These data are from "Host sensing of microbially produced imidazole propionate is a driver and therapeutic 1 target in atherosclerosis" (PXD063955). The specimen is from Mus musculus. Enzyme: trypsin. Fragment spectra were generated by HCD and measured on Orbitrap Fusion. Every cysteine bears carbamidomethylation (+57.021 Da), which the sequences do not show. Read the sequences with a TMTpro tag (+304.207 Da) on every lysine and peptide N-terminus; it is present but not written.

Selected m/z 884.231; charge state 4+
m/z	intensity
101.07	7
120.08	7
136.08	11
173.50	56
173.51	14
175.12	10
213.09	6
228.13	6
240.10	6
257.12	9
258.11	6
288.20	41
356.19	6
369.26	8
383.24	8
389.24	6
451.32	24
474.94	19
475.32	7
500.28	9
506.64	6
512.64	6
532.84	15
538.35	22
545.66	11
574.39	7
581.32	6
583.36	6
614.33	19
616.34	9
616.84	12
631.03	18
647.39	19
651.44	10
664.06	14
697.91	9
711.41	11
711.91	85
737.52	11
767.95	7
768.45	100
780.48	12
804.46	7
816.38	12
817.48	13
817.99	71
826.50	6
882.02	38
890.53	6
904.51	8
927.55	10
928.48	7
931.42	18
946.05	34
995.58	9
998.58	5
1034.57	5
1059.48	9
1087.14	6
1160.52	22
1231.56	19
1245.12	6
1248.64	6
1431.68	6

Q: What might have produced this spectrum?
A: KPTETQELVQQVLSLATQDSDNPDLR
Match confidence: confident

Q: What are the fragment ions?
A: 101.07 imm(Q), 175.12 y1, 213.09 internal PD, 228.13 internal VQ, 240.10 internal QE-H2O, 257.12 internal QQ, 258.11 internal QE, 288.20 y2, 356.19 internal VQQ, 369.26 b1 2+, 500.28 y4, 532.84 b4 2+, 583.36 b5 2+, 614.33 y5, 647.39 b6 2+, 711.91 b7 2+, 737.52 b1, 768.45 b8 2+, 816.38 y7, 817.99 b9 2+, 882.02 b10 2+, 931.42 y8, 946.05 b11 2+, 995.58 b12 2+, 1059.48 y9, 1160.52 y10, 1231.56 y11, 1431.68 y13
Likely co-fragmented peptide: GIVDQSQQAYQEAFEISK (3+), giving 451.32 y1, 475.32 b2, 538.35 y2, 574.39 b3, 651.44 y3, 780.48 y4, 817.48 b5, 904.51 b6, 927.55 y5